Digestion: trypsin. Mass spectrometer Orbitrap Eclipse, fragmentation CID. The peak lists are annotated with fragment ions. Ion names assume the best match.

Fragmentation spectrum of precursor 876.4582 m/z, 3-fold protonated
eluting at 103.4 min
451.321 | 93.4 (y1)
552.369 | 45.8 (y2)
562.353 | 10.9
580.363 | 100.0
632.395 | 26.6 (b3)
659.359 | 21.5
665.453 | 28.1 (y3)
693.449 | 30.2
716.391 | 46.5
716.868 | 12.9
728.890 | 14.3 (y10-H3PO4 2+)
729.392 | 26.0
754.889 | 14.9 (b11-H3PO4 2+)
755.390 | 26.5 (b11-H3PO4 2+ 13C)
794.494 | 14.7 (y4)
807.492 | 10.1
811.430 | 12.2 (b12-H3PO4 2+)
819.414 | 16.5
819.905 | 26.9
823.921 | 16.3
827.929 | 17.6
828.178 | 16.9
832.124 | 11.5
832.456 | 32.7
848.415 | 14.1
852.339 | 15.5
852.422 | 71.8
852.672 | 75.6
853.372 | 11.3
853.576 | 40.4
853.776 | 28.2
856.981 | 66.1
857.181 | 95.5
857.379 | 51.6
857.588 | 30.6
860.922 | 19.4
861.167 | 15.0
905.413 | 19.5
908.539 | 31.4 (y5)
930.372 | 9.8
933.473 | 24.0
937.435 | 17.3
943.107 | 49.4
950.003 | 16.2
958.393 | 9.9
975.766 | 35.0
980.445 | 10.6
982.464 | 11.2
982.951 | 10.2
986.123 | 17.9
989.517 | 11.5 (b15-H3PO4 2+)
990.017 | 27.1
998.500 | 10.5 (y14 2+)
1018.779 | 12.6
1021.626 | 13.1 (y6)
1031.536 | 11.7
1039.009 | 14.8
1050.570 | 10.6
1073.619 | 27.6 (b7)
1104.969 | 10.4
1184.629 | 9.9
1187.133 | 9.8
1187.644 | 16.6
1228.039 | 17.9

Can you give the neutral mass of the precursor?
Result 2626.353 Da; calc: (m/z − 1.00728) × 3.

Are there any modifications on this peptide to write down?
The answer is yes: a TMTpro tag on the N-terminus, phosphorylation on S9 and a TMTpro tag on K17.

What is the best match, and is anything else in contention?
[+304.2071]-LVDINVDNS[+79.9663]DHLNEITK[+304.2071] (0.99)

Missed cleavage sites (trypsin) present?
None were missed.

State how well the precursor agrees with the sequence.
Error in ppm: +1.0 (calculated m/z 876.4573).

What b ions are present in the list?
b3 and b7.